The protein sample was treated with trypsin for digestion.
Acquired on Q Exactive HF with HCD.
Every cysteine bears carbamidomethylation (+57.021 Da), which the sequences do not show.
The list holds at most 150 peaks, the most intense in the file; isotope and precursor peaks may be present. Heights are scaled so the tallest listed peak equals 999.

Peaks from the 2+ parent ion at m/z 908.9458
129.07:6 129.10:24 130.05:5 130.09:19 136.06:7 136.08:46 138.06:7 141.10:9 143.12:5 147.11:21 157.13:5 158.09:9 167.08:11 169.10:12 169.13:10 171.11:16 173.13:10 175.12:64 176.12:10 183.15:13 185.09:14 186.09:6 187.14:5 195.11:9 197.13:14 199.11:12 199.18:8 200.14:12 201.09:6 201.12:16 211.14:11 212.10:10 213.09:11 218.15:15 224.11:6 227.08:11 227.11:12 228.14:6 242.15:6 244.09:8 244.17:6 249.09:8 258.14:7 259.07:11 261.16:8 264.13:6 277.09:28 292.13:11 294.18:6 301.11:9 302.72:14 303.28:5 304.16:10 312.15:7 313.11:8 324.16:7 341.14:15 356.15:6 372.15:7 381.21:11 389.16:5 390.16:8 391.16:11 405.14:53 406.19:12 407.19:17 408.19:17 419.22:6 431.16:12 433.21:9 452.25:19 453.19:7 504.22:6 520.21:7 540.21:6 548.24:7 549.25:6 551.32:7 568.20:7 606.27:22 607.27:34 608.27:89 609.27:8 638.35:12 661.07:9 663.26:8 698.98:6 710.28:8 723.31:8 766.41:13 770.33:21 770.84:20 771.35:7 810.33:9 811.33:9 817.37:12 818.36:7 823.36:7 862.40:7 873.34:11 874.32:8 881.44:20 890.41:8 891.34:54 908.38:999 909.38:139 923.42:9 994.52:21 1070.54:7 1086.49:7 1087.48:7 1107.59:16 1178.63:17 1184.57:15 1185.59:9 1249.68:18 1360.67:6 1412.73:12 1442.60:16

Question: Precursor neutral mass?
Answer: 1815.877 Da, calculated as (m/z − 1.00728) × 2.

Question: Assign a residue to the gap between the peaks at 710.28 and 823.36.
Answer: gap=113.08; residue=leucine or isoleucine (L/I); residue mass=113.08

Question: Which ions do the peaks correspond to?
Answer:
147.11,y1
218.15,y2
381.21,y3
452.25,y4
551.32,y5
638.35,y6
766.41,y7
881.44,y8
994.52,y9
1107.59,y10
1178.63,y11
1249.68,y12
1412.73,y13
277.09,b2
405.14,b3
568.20,b4
710.28,b6
823.36,b7
129.10,y1-H2O
130.09,y1-NH3
200.14,y2-H2O
201.12,y2-NH3
213.09,b2-CH4SO
259.07,b2-H2O
341.14,b3-CH4SO
249.09,a2
540.21,a4
258.14,internal SVA
136.08,immonium Y

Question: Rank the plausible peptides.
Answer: M(+15.99)EQYAALIDQSVAYAK
Match confidence: 99%
Could also be: nothing close

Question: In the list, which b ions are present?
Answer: b2, b3, b4, b6 and b7.

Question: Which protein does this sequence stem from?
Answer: Transaldolase (tald-1, Q966C7, Caenorhabditis elegans), residues 44 to 59.

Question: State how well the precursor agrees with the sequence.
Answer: That is an error of +3.2 ppm, since the calculated m/z is 908.9429.